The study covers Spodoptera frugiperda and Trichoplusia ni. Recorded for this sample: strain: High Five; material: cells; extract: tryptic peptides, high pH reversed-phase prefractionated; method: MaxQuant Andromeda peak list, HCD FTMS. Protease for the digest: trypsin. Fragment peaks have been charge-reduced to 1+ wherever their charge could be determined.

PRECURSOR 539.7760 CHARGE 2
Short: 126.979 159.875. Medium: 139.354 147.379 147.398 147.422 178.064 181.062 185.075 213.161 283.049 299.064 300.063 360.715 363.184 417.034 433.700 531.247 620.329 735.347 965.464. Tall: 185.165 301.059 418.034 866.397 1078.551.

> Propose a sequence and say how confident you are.
LVMDKETDK - near certain, 99%

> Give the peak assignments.
866.40: y7 | 1078.55: p | 185.17: a2 | 433.70: y7²⁺ | 620.33: y5 | 735.35: y6 | 213.16: b2 | 965.46: y8 | 363.18: y3

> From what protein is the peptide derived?
Eukaryotic translation initiation factor 4H isoform X1 (LOC113502863, A0A7E5WJ90, Trichoplusia ni), residues 69 to 77.

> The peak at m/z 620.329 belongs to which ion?
Peak at m/z 620.329, assigned y5: the last 5 residues (KETDK), charge 1+.

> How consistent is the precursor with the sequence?
The m/z calculates to 539.7761, so the error is -0.2 ppm.

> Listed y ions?
y3, y5, y6, y7 and y8.